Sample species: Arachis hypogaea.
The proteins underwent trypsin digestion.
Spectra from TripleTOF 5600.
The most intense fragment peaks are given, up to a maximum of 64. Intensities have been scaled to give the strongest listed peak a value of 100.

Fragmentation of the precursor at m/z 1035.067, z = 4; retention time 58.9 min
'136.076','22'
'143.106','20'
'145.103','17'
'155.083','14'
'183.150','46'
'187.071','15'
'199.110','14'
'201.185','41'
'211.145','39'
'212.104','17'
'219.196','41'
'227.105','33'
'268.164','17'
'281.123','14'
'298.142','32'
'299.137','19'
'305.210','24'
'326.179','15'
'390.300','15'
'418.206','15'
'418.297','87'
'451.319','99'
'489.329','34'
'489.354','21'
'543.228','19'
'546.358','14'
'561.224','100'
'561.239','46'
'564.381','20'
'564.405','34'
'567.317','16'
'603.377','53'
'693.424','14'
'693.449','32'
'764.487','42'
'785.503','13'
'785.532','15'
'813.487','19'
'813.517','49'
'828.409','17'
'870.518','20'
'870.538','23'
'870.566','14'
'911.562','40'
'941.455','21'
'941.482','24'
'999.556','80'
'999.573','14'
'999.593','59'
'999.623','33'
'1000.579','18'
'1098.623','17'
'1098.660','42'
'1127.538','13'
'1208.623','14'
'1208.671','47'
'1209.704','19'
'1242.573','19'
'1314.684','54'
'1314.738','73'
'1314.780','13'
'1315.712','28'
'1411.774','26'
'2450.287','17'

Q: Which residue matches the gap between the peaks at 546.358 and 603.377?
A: Spacing 57.019 -> glycine (G), residue mass 57.021.

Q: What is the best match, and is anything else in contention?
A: [iTRAQ8plex]-IAGGPLGEVTDPLYPGGSFDPLGLADDPEAFAELK[iTRAQ8plex]
Confidence in the match: 99%

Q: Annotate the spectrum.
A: 136.08 [immonium Y], 212.10 [internal GGP], 268.16 [internal GPL], 298.14 [internal PEA], 299.14 [internal PGGS], 390.30 [a_1], 418.30 [b_1], 451.32 [y_1], 489.33 [b_2], 546.36 [b_3], 564.41 [y_2], 567.32 [internal PLGLAD], 603.38 [b_4], 693.45 [y_3], 764.49 [y_4], 813.52 [b_6], 870.54 [b_7], 911.56 [y_5], 999.57 [b_8], 1098.66 [b_9], 1208.67 [y_8], 1314.74 [b_11], 1411.77 [b_12], 2450.29 [y_21]

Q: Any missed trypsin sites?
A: None were missed.

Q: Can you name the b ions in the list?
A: b1, b2, b3, b4, b6, b7, b8, b9, b11 and b12.

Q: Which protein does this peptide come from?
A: Chlorophyll a-b binding protein, chloroplastic (Ahy_A05g021819, A0A445CYP2), residues 175 to 209.

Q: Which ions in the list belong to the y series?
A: y1, y2, y3, y4, y5, y8 and y21.